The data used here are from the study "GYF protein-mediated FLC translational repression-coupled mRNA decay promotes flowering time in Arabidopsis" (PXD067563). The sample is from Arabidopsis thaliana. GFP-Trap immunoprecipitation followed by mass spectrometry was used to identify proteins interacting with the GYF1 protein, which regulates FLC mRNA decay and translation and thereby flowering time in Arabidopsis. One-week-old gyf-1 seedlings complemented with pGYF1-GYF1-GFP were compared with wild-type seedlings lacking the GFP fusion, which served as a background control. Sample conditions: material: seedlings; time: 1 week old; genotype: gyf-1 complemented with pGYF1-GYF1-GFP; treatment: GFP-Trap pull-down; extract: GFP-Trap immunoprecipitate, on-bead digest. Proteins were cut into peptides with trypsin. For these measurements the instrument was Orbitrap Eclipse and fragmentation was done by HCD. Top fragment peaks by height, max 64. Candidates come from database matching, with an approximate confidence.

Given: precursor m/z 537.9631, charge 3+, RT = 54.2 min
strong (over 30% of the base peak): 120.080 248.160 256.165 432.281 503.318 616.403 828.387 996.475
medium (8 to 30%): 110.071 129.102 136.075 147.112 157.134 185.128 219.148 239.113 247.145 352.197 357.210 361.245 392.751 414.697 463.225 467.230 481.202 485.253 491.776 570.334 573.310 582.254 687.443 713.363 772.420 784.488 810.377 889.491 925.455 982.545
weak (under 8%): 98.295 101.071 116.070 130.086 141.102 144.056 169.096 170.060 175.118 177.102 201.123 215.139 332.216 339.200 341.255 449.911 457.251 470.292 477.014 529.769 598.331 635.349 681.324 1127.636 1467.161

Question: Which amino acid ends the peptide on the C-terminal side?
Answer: K (lysine).

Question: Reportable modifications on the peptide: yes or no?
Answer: No reportable modification.

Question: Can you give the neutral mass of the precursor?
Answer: 1610.867 Da, calculated as (m/z − 1.00728) × 3.

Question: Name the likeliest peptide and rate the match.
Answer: FVTHIDDPAIAALTK
Confidence in the match: 99%

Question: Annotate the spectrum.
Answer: 828.387 (b7), 503.318 (y5), 616.403 (y6), 996.475 (b9), 120.080 (immonium F), 248.160 (y2), 432.281 (y4), 256.165 (internal AIA), 219.148 (a2), 361.245 (y3), 687.443 (y7), 414.697 (b7++), 147.112 (y1), 239.113 (internal TH), 110.071 (immonium H), 129.102 (y1-H2O), 392.751 (y8++), 481.202 (internal HIDD), 463.225 (b8++), 713.363 (b6), 352.197 (internal THI), 185.128 (internal AI), 485.253 (b4), 784.488 (y8), 810.377 (b7-H2O), 925.455 (b8), 357.210 (internal AALT), 247.145 (b2), 157.134 (internal AI-CO), 598.331 (b5), 201.123 (internal VT), 1127.636 (y11), 169.096 (internal PA), 130.086 (y1-NH3), 116.070 (y2-NH3++), 215.139 (internal LT), 141.102 (internal PA-CO)